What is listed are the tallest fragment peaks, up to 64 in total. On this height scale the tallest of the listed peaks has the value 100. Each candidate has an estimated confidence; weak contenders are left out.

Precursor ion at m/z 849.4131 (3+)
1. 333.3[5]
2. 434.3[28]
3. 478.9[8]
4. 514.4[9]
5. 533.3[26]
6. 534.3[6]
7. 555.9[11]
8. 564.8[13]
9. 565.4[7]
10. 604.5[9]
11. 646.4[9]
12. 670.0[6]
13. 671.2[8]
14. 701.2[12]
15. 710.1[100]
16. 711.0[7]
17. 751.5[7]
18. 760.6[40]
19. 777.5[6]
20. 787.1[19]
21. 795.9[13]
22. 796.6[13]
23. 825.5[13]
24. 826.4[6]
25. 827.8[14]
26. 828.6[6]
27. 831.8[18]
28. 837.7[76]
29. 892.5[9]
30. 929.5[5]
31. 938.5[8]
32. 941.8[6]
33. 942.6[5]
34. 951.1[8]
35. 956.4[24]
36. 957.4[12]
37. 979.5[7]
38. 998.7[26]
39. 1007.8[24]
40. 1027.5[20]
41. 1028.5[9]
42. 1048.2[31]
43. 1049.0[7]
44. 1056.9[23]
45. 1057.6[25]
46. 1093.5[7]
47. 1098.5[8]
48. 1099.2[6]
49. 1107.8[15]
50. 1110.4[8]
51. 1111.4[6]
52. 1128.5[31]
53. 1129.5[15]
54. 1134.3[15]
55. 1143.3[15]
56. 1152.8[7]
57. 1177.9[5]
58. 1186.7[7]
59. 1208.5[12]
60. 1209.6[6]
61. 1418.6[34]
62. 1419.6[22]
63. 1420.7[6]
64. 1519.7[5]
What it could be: {"SHTDMVTAIATPIDNSDMIVTASR": "near certain"}
Modified residues: none
Calculated monoisotopic mass: 2545.2152 Da
Precursor error: +0.9 ppm
Intensity explained: 70%
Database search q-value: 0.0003
Protein's organism: Pisum sativum
Order not fixed by the main ion series: S1-V6, T7-I9, P12-I13
Peak labels:
710.1 → y13^2
760.6 → y14^2
1418.6 → y13
1128.5 → b11
1048.2 → b20-H2O^2
434.3 → y4
533.3 → y5
1007.8 → b19^2
956.4 → b9
1056.9 → b20^2
1419.6 → y13 M+1
1027.5 → b10
1129.5 → b11 M+1
1143.3 → b22^2
1107.8 → b21^2
827.8 → b16^2
564.8 → b11^2
795.9 → y15^2
957.4 → b9 M+1
1208.5 → y11
514.4 → b10^2
892.5 → y8
646.4 → y6
1028.5 → b10 M+1
604.5 → b12-H2O^2
951.1 → b18^2
1098.5 → b21-H2O^2
938.5 → y18^2
1110.4 → b11-H2O
478.9 → b9^2
671.2 → b6
1186.7 → b23^2
751.5 → y14-H2O^2
979.5 → y9
1093.5 → y10
1209.6 → y11 M+1
777.5 → y7
1111.4 → b11-H2O M+1
534.3 → y5 M+1
670.0 → b13^2
941.8 → b18-H2O^2
929.5 → y18-H2O^2
333.3 → y3
1519.7 → y14

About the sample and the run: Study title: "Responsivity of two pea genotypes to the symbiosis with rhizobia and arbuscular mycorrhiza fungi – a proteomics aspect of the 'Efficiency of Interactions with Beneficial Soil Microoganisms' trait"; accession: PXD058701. The biological source of the sample is Lathyrus oleraceus. Sample conditions: strain: k-3358 (low responsive); material: root; treatment: non-inoculated control; time: 4 weeks growth; medium: non-sterile soil. For digestion, trypsin was used. Precursors were fragmented using CID; instrument: LTQ Orbitrap. MS2 resolution: low (0.5 m/z tolerance).